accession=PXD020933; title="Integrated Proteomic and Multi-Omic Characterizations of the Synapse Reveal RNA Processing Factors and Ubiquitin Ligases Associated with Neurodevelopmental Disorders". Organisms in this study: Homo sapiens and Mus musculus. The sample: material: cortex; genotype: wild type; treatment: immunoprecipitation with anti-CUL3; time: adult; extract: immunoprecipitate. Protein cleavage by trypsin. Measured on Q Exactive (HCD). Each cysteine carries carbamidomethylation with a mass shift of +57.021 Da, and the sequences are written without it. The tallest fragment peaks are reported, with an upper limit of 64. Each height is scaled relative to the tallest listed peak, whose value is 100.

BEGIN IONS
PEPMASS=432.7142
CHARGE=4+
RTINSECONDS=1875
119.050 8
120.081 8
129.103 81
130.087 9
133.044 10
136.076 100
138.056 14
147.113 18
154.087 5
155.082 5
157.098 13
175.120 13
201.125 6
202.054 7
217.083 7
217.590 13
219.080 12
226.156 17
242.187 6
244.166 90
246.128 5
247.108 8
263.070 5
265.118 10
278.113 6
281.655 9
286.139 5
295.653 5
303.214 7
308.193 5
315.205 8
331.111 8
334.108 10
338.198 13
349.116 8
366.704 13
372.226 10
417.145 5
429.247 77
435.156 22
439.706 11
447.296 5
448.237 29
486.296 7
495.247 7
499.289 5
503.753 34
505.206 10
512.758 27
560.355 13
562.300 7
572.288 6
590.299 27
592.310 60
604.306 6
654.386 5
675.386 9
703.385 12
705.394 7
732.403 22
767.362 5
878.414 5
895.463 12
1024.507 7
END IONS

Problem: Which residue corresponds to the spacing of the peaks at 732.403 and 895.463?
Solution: The spacing comes out at 163.060. That corresponds to tyrosine (Y), residue mass 163.063.

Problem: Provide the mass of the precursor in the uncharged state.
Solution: The m/z less the proton mass (1.00728), all multiplied by 4, is 1726.828 Da.

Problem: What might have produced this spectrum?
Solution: AM(+15.99)DTLGVEYGDKERK
Estimated probability: 0.99

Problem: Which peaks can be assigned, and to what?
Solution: 136.076 (immonium Y), 129.103 (y1-H2O+), 503.753 (y8-H2O++), 448.237 (y7++), 512.758 (y8++), 435.156 (b4+), 732.403 (y6+), 147.113 (y1+), 560.355 (y4+), 366.704 (y6++), 338.198 (y5++), 219.080 (b2+), 895.463 (y7+), 334.108 (b3+), 130.087 (y1-NH3+), 675.386 (y5+), 303.214 (y2+), 1024.507 (y8+), 417.145 (b4-H2O+), 155.082 (b2-CH4SO+), 286.139 (GVE internal)

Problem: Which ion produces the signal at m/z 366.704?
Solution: Peak m/z 366.704 -> y6++: the last 6 residues (GDKERK), charge 2+.

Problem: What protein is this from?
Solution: Guanine nucleotide-binding protein G(o) subunit alpha (Gnao1, P18872, Mus musculus), residues 87 to 101.

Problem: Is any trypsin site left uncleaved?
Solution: 2, on the C-terminal side of K12 and R14.

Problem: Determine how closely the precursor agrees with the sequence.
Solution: The expected m/z is 432.7122, making the error +4.7 ppm.